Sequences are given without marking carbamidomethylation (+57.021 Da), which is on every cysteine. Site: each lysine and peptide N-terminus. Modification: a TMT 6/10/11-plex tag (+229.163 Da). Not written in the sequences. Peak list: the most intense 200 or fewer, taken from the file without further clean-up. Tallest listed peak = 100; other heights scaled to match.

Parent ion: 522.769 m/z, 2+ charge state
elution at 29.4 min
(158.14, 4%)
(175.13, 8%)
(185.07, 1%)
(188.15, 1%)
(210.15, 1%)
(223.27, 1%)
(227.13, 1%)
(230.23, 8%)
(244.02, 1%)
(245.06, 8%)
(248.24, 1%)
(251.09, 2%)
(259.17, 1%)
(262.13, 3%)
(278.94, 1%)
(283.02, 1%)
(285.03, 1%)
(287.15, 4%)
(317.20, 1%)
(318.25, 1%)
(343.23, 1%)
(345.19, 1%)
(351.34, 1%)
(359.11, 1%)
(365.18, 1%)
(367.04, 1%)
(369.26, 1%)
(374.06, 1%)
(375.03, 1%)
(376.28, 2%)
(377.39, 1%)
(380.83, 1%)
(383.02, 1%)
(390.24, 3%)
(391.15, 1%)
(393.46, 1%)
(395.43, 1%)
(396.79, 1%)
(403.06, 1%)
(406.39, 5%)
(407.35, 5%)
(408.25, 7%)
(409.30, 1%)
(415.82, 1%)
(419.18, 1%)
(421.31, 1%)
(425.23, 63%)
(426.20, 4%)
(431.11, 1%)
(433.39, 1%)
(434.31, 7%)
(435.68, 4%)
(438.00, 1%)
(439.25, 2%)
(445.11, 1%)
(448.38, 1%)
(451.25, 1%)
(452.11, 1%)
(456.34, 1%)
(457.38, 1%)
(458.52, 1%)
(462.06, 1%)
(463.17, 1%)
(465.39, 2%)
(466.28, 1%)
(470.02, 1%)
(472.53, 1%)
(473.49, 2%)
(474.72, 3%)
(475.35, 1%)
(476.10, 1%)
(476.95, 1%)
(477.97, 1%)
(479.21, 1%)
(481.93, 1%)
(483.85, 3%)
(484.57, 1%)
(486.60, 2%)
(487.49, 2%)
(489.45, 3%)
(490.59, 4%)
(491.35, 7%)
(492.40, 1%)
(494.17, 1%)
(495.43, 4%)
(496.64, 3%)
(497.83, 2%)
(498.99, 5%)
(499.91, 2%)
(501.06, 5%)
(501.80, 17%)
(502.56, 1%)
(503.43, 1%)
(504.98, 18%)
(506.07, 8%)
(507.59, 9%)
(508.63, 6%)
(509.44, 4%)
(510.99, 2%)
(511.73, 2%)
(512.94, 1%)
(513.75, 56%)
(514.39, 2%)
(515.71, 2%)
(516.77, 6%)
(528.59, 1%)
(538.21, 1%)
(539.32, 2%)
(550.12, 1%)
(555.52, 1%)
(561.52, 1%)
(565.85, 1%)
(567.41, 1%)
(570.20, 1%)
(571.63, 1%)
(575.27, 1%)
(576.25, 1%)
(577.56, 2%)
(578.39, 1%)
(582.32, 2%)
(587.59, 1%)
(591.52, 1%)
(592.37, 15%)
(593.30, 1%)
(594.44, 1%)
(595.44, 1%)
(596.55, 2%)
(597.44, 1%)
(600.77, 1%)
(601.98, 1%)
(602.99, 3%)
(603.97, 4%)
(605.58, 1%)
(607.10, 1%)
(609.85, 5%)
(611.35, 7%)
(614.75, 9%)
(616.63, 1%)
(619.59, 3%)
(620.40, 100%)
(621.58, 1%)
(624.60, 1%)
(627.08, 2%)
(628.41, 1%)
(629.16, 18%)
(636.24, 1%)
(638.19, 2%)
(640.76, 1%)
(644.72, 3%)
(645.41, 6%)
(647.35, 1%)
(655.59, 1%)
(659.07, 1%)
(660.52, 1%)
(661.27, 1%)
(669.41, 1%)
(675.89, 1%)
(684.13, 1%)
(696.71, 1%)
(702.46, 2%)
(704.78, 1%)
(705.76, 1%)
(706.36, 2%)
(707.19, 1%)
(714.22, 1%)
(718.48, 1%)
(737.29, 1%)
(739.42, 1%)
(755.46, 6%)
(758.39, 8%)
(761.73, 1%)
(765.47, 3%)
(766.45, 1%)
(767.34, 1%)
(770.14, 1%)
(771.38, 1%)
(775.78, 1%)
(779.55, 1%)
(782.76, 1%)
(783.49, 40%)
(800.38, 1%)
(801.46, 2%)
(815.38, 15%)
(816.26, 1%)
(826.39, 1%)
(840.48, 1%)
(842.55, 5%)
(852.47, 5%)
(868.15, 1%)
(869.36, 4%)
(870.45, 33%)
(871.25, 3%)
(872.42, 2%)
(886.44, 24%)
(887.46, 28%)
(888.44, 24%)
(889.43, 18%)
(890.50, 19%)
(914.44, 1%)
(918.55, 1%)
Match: GFGEYSR
Reliability: 99%
Mods: only the fixed ones
Elemental formula: C44[13C]4H70N11[15N]O14
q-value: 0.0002
Organism: Homo sapiens
Measured neutral mass: 1043.523 Da
Stretches of unproven order: none
Annotated peaks: 175.13 -> y1, 262.13 -> y2, 425.23 -> y3, 611.35 -> y5, 758.39 -> y6, 287.15 -> b1, 434.31 -> b2, 491.35 -> b3, 620.40 -> b4, 783.49 -> b5, 870.45 -> b6, 158.14 -> y1-NH3, 408.25 -> y3-NH3, 765.47 -> b5-H2O, 852.47 -> b6-H2O, 406.39 -> a2, 592.37 -> a4, 755.46 -> a5, 513.75 -> parent-H2O 2+, 409.30 -> y3-NH3 M+1, 426.20 -> y3 M+1, 492.40 -> b3 M+1, 621.58 -> b4 M+1, 766.45 -> b5-H2O M+1, 871.25 -> b6 M+1

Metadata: The sample analysed here came from Homo sapiens. Sample conditions: run type: fraction series; strain: Jurkat; material: cells; health: T-cell acute lymphoblastic leukemia cell line; time: 4 hours; tmt channels: vehicle (DMSO) x3, ALV1 1 µM, ALV2 1 µM; fraction: 14. Cleaved with trypsin. Instrument used: Orbitrap Fusion Lumos. Fragmentation used: CID. Fragment m/z values are accurate only to about 0.5.